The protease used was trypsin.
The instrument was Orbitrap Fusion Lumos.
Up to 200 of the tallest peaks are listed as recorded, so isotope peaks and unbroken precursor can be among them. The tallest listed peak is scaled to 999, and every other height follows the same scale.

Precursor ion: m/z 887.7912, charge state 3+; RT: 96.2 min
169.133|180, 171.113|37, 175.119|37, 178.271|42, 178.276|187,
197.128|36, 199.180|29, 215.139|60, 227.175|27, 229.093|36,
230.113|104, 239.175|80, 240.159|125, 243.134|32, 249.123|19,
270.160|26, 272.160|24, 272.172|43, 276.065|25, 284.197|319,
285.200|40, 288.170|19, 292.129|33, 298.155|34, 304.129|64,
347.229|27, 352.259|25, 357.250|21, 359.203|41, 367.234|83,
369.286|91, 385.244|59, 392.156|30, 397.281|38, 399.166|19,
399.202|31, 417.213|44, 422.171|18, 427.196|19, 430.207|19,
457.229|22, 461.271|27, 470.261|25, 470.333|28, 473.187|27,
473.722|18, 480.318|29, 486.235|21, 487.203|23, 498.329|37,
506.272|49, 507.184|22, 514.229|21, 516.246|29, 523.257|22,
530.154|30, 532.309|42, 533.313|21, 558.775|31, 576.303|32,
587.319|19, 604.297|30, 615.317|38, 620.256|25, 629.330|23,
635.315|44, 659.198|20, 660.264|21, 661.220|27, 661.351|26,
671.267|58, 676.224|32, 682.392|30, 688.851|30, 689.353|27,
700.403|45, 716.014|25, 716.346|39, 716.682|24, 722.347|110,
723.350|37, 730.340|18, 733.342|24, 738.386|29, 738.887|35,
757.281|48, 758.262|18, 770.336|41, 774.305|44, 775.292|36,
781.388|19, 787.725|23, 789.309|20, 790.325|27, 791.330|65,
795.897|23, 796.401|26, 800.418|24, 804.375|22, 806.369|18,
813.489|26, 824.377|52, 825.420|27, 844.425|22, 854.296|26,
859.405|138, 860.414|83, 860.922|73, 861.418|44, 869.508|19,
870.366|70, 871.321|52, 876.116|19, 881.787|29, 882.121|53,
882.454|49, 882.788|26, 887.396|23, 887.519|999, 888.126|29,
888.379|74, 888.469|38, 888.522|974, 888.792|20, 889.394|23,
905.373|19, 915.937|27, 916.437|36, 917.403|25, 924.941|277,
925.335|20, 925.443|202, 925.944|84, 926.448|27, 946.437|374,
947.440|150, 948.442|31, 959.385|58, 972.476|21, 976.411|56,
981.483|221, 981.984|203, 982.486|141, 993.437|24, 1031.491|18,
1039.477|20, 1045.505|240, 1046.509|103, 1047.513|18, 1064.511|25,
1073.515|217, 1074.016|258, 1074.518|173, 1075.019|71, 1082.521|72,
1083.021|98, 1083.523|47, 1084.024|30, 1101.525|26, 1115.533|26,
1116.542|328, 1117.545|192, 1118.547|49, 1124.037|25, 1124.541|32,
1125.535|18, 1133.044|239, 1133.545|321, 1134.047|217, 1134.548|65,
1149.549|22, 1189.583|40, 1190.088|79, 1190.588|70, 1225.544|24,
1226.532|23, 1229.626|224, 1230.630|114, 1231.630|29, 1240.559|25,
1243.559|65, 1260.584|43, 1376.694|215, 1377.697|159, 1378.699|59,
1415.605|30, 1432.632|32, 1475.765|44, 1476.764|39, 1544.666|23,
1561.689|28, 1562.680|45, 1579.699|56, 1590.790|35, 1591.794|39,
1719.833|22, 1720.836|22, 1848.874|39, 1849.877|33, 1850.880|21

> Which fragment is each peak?
- b2, 171.113
- y1, 175.119
- internal LT-H2O, 197.128
- internal LL-CO, 199.180
- internal LT, 215.139
- internal LL, 227.175
- internal IE, 243.134
- y2, 272.172
- b3, 284.197
- b3 M+1, 285.200
- internal TW[+15.9949], 304.129
- y3, 359.203
- a4, 369.286
- internal GLLT, 385.244
- b4, 397.281
- internal LTW[+15.9949]-H2O, 399.202
- internal LTW[+15.9949], 417.213
- y7 2+, 430.207
- a5, 470.333
- internal EEDV, 473.187
- y8 2+, 473.722
- b5-H2O, 480.318
- internal IEED, 487.203
- b5, 498.329
- y4, 506.272
- y9 2+, 523.257
- y10 2+, 558.775
- y11 2+, 615.317
- y5, 635.315
- b6-H2O, 682.392
- y12 2+, 688.851
- y12 2+ M+1, 689.353
- b6, 700.403
- y6, 722.347
- y6 M+1, 723.350
- y13 2+, 738.386
- y13 2+ M+1, 738.887
- y14 2+, 795.897
- y14 2+ M+1, 796.401
- b7, 813.489
- y7, 859.405
- y7 M+1, 860.414
- y7 M+2, 861.418
- p-H2O 3+, 881.787
- p-NH3 3+, 882.121
- p-NH3 3+ M+1, 882.454
- p-NH3 3+ M+2, 882.788
- y16-H2O 2+, 915.937
- y16-H2O 2+ M+1, 916.437
- y16 2+, 924.941
- y16 2+ M+1, 925.443
- y16 2+ M+2, 925.944
- y16 2+ M+3, 926.448
- y8, 946.437
- y8 M+1, 947.440
- y8 M+2, 948.442
- y17-H2O 2+, 972.476
- y17 2+, 981.483
- y17 2+ M+1, 981.984
- y17 2+ M+2, 982.486
- y9, 1045.505
- y9 M+1, 1046.509
- y9 M+2, 1047.513
- y18-H2O 2+, 1073.515
- y18-H2O 2+ M+1, 1074.016
- y18-H2O 2+ M+2, 1074.518
- y18-H2O 2+ M+3, 1075.019
- y18 2+, 1082.521
- y18 2+ M+1, 1083.021
- y18 2+ M+2, 1083.523
- y18 2+ M+3, 1084.024
- y10, 1116.542
- y10 M+1, 1117.545
- y10 M+2, 1118.547
- y19-H2O 2+, 1124.037
- y19-H2O 2+ M+1, 1124.541
- y19 2+, 1133.044
- y19 2+ M+1, 1133.545
- y19 2+ M+2, 1134.047
- y19 2+ M+3, 1134.548
- y20 2+, 1189.583
- y20 2+ M+1, 1190.088
- y20 2+ M+2, 1190.588
- y11, 1229.626
- y11 M+1, 1230.630
- y11 M+2, 1231.630
- y12, 1376.694
- y12 M+1, 1377.697
- y12 M+2, 1378.699
- y13, 1475.765
- y13 M+1, 1476.764
- y14, 1590.790
- y14 M+1, 1591.794
- y15, 1719.833
- y15 M+1, 1720.836
- y16, 1848.874
- y16 M+1, 1849.877
- y16 M+2, 1850.880

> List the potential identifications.
LGLLTW[+15.9949]IEEDVFLAVSHSEFSPR, 90%

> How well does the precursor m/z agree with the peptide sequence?
Theoretical m/z = 887.7901, thus error = +1.2 ppm.

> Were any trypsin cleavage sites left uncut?
Missed sites: 0.